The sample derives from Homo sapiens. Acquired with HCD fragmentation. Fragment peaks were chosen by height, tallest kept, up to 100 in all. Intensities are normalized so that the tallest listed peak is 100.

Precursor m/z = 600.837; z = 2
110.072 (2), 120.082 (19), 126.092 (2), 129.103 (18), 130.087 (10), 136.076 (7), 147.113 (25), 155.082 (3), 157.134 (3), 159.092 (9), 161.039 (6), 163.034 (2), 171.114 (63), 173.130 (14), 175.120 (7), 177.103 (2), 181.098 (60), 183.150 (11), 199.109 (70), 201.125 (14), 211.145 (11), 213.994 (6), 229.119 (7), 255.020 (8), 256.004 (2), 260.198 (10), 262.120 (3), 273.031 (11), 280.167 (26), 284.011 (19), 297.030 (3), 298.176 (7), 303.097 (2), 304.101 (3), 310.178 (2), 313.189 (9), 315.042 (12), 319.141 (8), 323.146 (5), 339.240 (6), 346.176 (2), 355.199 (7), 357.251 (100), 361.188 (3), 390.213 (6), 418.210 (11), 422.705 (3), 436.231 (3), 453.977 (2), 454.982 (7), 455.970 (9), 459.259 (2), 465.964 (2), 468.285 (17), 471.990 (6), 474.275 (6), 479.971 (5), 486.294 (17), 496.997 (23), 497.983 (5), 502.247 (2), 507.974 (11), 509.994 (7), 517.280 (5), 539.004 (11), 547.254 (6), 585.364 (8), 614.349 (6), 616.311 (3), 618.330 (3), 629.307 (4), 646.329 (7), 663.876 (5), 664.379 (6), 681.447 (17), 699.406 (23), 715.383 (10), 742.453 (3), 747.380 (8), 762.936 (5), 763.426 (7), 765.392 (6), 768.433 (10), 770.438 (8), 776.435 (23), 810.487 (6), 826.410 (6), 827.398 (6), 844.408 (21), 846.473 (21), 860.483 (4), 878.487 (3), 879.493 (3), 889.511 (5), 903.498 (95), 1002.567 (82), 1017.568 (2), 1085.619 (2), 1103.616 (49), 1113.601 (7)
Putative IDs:
  PTVGFNVEPLK: 99%
Modifications: none; Formula: C56H89N13O16; Explained intensity: 67%; From protein: ADP-ribosylation factor-like protein 11 (ARL11, Q969Q4); Protein positions: 42-52; Protein's organism: Homo sapiens; Neutral mass: 1199.659 Da; Order taken from the database: none
Fragment annotation: 357.251 y3, 903.498 y8, 1002.567 y9, 199.109 b2, 171.114 a2, 181.098 b2-H2O, 1103.616 y10, 280.167 b3-H2O, 147.113 y1, 699.406 y6, 846.473 y7, 120.082 imm F, 129.103 y1-H2O, 468.285 y4-H2O, 486.294 y4, 173.130 TV-CO internal, 201.125 TV internal, 211.145 PL internal, 183.150 PL-CO internal, 418.210 VGFN internal, 130.087 y1-NH3, 715.383 b7, 260.198 y2, 585.364 y5, 319.141 GFN internal, 229.119 VE internal, 298.176 b3, 355.199 b4, 339.240 y3-H2O, 827.398 b8-NH3, 826.410 b8-H2O, 262.120 FN internal, 616.311 b6, 361.188 FNV internal